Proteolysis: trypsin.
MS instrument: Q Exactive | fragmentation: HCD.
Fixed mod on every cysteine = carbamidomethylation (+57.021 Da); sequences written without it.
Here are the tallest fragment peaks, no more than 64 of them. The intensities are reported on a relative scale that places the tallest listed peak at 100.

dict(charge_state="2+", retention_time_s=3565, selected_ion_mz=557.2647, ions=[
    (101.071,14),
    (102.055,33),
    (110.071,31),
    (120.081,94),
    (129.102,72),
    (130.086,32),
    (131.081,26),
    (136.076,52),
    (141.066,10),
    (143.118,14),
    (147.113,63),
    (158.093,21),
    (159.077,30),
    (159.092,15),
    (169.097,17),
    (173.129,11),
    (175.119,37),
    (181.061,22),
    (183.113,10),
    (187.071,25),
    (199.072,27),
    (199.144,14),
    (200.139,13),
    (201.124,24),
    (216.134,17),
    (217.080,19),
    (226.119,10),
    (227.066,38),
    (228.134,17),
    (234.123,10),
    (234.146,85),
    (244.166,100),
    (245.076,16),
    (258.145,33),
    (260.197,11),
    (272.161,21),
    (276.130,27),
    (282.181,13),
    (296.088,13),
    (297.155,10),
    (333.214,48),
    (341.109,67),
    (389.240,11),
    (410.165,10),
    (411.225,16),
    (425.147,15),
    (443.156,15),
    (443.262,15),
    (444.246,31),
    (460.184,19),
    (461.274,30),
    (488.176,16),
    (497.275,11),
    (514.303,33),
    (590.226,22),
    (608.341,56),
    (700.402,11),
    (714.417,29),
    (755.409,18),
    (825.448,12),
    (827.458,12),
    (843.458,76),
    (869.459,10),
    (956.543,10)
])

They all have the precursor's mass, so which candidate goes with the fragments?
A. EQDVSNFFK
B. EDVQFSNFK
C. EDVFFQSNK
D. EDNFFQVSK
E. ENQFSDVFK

It's D: EDNFFQVSK.

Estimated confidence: 0.99
Annotated peaks: {"101.071": "imm Q", "102.055": "a1", "120.081": "imm F", "129.102": "y1-H2O", "130.086": "y1-NH3", "147.113": "y1", "216.134": "y2-H2O", "217.080": "a2", "227.066": "b2-H2O", "234.146": "y2", "245.076": "b2", "333.214": "y3", "341.109": "b3-H2O", "443.262": "y4-H2O", "444.246": "y4-NH3", "461.274": "y4", "488.176": "b4-H2O", "608.341": "y5", "755.409": "y6", "869.459": "y7"}